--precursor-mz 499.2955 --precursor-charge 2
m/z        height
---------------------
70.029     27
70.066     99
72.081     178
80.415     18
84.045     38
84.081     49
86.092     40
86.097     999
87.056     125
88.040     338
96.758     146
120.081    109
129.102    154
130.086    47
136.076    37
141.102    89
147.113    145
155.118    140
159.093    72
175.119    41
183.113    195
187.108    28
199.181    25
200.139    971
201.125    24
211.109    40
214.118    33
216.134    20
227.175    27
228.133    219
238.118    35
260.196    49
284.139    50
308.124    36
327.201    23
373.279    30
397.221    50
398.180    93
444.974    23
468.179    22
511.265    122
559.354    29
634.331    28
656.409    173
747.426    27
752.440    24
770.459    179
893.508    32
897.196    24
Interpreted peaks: y1 at 147.113, y2 at 260.196, y3 at 373.279, y4 at 559.354, y5 at 656.409, y6 at 770.459, b2 at 228.133, y1-H2O at 129.102, y1-NH3 at 130.086, b2-NH3 at 211.109, a1 at 87.056, a2 at 200.139, int. II-CO at 199.181, int. II at 227.175, int. PW at 284.139, int. PWI at 397.221, int. NPW at 398.180, int. INPW at 511.265, P immonium at 70.066, K-NH3 immonium at 84.081, L/I immonium at 86.097, W immonium at 159.093
Peptide candidates:
1) NINPWIIK	almost certain, 99%
Chemical formula: C48H76N12O11 | Mass error: +0.8 ppm | Intensity explained: 68% | Bonds covered: 6 of 7 | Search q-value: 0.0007 | Observed mass: 996.576 Da

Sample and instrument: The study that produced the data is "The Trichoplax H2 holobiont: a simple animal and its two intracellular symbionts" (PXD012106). The material is from Trichoplax sp. H2. Conditions of this sample: material: whole animals. Proteolytic enzyme: trypsin. Acquired on Q Exactive with HCD.